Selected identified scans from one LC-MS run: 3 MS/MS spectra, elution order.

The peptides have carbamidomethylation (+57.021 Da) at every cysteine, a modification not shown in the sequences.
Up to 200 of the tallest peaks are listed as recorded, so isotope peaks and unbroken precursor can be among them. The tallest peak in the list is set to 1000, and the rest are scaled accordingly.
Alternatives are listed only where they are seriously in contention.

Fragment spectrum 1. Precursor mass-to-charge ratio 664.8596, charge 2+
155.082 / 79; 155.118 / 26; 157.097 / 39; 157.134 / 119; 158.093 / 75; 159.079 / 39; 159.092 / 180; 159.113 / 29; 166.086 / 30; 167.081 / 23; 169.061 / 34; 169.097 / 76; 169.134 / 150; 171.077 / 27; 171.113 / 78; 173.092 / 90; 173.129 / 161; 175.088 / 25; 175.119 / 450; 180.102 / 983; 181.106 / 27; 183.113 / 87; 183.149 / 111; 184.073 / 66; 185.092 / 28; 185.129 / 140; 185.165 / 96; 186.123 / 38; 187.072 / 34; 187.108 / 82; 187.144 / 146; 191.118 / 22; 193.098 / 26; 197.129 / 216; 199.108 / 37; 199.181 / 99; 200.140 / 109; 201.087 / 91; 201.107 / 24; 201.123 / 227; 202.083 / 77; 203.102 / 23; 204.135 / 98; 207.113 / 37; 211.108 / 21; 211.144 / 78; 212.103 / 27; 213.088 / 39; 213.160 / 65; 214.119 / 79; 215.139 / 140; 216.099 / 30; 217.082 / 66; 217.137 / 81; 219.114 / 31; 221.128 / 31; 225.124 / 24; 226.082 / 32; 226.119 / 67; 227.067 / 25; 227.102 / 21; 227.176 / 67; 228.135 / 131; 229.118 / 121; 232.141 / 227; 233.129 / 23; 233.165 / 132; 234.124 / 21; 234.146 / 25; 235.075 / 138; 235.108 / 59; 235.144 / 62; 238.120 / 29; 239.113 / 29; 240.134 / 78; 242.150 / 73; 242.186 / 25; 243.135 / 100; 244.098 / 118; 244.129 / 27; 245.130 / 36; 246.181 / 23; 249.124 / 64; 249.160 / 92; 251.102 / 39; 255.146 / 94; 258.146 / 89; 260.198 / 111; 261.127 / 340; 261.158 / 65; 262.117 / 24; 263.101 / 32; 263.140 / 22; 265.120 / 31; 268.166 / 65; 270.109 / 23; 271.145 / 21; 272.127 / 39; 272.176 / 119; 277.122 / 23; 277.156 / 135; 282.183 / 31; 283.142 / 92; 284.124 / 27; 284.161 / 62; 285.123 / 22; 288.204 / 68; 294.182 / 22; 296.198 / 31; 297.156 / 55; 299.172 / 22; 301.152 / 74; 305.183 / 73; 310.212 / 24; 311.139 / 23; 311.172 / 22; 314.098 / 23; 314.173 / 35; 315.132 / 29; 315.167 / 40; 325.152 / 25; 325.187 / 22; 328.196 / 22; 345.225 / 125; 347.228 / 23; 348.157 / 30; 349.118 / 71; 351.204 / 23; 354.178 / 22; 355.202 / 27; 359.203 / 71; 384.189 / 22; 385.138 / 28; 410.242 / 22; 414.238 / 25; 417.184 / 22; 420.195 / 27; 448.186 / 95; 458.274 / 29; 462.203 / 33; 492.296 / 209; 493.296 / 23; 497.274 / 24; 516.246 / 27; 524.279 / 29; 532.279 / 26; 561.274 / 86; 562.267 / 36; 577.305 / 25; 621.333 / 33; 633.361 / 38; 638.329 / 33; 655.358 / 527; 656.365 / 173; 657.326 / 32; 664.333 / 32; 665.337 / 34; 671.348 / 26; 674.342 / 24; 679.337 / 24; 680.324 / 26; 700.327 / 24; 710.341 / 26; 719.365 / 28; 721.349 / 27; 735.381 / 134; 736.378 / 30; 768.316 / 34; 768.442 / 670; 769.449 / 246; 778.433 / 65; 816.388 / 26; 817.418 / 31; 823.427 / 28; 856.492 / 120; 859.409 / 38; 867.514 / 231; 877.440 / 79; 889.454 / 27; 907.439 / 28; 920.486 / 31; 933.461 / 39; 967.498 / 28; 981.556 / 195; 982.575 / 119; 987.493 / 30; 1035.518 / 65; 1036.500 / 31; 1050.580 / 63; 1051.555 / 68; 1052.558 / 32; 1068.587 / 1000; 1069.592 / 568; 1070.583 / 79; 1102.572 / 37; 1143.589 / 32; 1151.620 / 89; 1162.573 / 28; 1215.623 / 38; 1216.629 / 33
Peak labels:
158.093: y1-NH3
175.119: y1
197.129: b2-CH4SO
232.141: y2
261.127: b2
283.142: internal SNV-H2O
284.161: b3-CH4SO
301.152: internal SNV
328.196: y3-NH3
345.225: y3
348.157: b3
349.118: internal M(ox)SN
414.238: internal SNVL
448.186: internal M(ox)SNV
462.203: b4
492.296: y4
493.296: y4 isotope
497.274: b5-CH4SO
561.274: b5
638.329: y5-NH3
655.358: y5
656.365: y5 isotope
657.326: b6-NH3
768.442: y6
769.449: y6 isotope
867.514: y7
920.486: b8-CH4SO
981.556: y8
1050.580: y9-H2O
1051.555: y9-NH3
1052.558: y9-NH3 isotope
1068.587: y9
1069.592: y9 isotope
1151.620: y10-CH4SO
1215.623: y10
1216.629: y10 isotope
Proposed peptide: IM(ox)SNVLYFIGR (confidence 99%)

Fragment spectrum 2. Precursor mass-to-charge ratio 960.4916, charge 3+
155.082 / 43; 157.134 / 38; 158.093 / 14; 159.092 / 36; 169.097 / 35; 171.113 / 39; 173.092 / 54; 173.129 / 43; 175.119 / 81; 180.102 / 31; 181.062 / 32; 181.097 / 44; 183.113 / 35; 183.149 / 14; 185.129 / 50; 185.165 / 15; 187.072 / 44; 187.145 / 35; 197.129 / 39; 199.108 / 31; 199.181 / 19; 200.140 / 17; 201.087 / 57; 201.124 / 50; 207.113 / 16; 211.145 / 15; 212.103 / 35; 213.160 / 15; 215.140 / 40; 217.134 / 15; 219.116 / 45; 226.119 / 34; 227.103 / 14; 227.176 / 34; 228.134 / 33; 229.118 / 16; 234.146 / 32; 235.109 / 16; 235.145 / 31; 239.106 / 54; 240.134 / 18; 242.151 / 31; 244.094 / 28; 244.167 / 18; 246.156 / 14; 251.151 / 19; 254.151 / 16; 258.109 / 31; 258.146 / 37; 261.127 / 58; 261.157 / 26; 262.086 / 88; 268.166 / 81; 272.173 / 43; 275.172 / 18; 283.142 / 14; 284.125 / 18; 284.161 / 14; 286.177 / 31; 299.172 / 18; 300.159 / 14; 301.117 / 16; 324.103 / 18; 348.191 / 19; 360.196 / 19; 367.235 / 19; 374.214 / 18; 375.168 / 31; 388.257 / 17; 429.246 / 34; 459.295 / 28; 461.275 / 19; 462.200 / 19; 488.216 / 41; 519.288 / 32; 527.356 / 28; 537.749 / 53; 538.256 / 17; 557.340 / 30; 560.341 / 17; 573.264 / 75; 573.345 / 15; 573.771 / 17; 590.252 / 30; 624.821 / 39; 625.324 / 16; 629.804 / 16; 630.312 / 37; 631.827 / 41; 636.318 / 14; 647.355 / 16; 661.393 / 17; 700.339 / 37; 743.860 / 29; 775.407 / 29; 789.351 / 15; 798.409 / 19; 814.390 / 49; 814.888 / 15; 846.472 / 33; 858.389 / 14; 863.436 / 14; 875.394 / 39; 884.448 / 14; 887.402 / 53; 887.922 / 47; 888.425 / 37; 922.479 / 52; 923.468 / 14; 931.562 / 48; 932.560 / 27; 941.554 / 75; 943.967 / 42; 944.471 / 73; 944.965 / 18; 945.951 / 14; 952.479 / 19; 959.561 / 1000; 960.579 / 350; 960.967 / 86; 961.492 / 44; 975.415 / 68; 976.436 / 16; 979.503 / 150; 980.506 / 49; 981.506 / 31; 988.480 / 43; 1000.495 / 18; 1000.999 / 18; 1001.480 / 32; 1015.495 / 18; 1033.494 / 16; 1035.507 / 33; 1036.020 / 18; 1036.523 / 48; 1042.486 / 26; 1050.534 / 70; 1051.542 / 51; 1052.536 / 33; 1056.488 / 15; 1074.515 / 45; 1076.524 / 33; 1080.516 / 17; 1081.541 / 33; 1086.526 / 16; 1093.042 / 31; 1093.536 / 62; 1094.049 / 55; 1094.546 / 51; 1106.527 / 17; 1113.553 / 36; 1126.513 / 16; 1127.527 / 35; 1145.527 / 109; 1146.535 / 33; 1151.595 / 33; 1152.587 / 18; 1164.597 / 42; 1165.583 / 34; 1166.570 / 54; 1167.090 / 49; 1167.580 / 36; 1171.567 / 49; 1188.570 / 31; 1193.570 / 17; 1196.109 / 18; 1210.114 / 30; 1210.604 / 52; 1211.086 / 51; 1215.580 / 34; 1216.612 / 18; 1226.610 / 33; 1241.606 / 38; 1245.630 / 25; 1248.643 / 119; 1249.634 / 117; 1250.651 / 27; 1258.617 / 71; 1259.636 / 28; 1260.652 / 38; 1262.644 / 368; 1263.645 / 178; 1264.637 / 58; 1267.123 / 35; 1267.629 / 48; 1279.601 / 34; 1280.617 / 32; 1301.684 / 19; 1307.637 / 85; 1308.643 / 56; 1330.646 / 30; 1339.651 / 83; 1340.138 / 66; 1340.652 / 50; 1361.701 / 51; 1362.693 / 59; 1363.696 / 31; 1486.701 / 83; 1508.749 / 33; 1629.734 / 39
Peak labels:
244.094: internal ADG
258.146: y2-NH3
268.166: internal VPA
275.172: y2
284.125: internal PAD
286.177: internal TAI
360.196: internal LM(ox)V
374.214: internal LLM(ox)
388.257: y3
459.295: y4
560.341: y5
590.252: b6
631.827: y12^2+
661.393: y6
789.351: b8
975.415: b10
979.503: y9
980.506: y9 isotope
981.506: y9 2nd isotope
1056.488: b11-H2O
1076.524: y10-H2O
1127.527: b12-H2O
1145.527: b12
1146.535: b12 isotope
1165.583: y11
1241.606: b13-NH3
1245.630: y12-NH3
1258.617: b13
1262.644: y12
1263.645: y12 isotope
1361.701: y13
1362.693: y13 isotope
1363.696: y13 2nd isotope
1508.749: y14
Proposed peptide: NMISGSAQADVALLM(ox)VPADGNFTTAIQK (confidence 90%)

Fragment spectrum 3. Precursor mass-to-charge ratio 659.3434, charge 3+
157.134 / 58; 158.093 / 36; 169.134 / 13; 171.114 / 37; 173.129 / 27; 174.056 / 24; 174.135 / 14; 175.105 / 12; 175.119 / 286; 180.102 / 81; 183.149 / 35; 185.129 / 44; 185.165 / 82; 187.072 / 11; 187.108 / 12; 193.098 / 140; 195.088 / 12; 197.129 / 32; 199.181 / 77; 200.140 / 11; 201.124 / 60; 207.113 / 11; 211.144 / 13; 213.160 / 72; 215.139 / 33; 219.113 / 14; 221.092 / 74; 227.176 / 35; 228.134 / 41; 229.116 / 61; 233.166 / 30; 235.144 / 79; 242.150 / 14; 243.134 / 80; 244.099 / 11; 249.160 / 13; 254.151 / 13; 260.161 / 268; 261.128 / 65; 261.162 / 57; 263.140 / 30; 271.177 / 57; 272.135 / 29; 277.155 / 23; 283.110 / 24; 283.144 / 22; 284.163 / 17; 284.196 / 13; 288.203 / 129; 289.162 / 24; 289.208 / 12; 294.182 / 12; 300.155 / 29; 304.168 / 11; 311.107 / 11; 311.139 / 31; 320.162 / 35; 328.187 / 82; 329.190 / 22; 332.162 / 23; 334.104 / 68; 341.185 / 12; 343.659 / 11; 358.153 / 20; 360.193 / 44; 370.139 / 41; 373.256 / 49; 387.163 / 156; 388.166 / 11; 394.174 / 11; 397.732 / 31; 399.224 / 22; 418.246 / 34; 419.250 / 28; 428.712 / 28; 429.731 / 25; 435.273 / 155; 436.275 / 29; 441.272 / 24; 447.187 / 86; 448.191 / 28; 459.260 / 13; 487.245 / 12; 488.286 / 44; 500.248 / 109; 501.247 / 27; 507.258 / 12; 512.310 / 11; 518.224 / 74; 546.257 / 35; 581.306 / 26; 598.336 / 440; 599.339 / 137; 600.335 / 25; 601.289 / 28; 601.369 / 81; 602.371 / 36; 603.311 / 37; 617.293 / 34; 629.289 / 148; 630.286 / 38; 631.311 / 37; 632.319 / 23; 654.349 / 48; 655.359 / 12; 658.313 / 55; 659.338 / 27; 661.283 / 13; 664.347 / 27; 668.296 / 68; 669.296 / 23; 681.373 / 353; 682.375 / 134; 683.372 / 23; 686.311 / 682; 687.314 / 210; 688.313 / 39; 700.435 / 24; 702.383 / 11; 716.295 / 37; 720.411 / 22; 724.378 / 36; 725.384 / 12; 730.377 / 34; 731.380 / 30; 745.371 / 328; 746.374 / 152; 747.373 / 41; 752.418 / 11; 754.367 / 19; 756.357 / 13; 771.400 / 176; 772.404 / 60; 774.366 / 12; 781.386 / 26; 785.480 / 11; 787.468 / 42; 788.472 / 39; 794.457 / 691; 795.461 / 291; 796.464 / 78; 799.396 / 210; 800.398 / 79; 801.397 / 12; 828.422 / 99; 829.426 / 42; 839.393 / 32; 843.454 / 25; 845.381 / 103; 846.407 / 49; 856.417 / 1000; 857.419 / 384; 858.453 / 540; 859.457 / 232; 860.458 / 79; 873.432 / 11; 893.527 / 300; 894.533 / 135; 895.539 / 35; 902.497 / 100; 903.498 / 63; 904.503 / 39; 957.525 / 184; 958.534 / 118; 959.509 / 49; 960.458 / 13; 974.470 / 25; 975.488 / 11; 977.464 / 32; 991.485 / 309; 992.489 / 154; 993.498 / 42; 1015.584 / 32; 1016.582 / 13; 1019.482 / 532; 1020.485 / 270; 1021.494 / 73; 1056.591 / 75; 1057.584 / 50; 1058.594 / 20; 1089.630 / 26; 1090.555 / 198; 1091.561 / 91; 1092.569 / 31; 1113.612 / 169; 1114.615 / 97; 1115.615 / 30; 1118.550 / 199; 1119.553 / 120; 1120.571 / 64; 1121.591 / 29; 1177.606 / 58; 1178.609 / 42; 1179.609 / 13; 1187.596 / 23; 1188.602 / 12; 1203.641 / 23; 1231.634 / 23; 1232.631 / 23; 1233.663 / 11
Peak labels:
158.093: y1-NH3
171.114: internal GI
175.119: y1
185.165: internal VL-CO
187.072: internal EG
193.098: internal GY-CO
213.160: internal VL
215.139: internal IE-CO
221.092: internal GY
228.134: internal GIG
233.166: internal FL-CO
235.144: internal YV-CO
243.134: internal IE
261.128: internal LM(ox)
261.162: internal FL
263.140: internal YV
271.177: y2-NH3
272.135: b2
283.110: internal M(ox)Y-CO
283.144: internal YF-CO
288.203: y2
289.208: y2 isotope
300.155: internal IEG
311.107: internal M(ox)Y
311.139: internal YF
320.162: internal GYV
343.659: b6^2+
360.193: internal VLM(ox)
370.139: b3-NH3
387.163: b3
388.166: b3 isotope
397.732: y6-CH4SO^2+
418.246: y3-NH3
428.712: b8^2+
429.731: y6^2+
435.273: y3
436.275: y3 isotope
500.248: b4
501.247: b4 isotope
581.306: y4-NH3
598.336: y4
599.339: y4 isotope
629.289: b5
658.313: a6
659.338: p^3+
668.296: b6-H2O
669.296: b6-H2O isotope
681.373: y5-CH4SO
682.375: y5-CH4SO isotope
683.372: y5-CH4SO 2nd isotope
686.311: b6
687.314: b6 isotope
688.313: b6 2nd isotope
745.371: y5
746.374: y5 isotope
747.373: y5 2nd isotope
771.400: a7
772.404: a7 isotope
781.386: b7-H2O
794.457: y6-CH4SO
795.461: y6-CH4SO isotope
796.464: y6-CH4SO 2nd isotope
799.396: b7
800.398: b7 isotope
801.397: b7 2nd isotope
828.422: a8
829.426: a8 isotope
839.393: b8-NH3
856.417: b8
857.419: b8 isotope
858.453: y6
859.457: y6 isotope
860.458: y6 2nd isotope
893.527: y7-CH4SO
894.533: y7-CH4SO isotope
895.539: y7-CH4SO 2nd isotope
957.525: y7
958.534: y7 isotope
991.485: a9
992.489: a9 isotope
993.498: a9 2nd isotope
1019.482: b9
1020.485: b9 isotope
1021.494: b9 2nd isotope
1056.591: y8-CH4SO
1090.555: a10
1091.561: a10 isotope
1092.569: a10 2nd isotope
1113.612: y9-CH4SO
1114.615: y9-CH4SO isotope
1115.615: y9-CH4SO 2nd isotope
1118.550: b10
1119.553: b10 isotope
1177.606: y9
1178.609: y9 isotope
1179.609: y9 2nd isotope
1203.641: a11
1231.634: b11
1232.631: b11 isotope
Proposed peptide: RDDIEGIGYVLM(ox)YFLR (confidence 99%)

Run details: Digested with trypsin. The mass spectrometer used for acquisition was Q Exactive.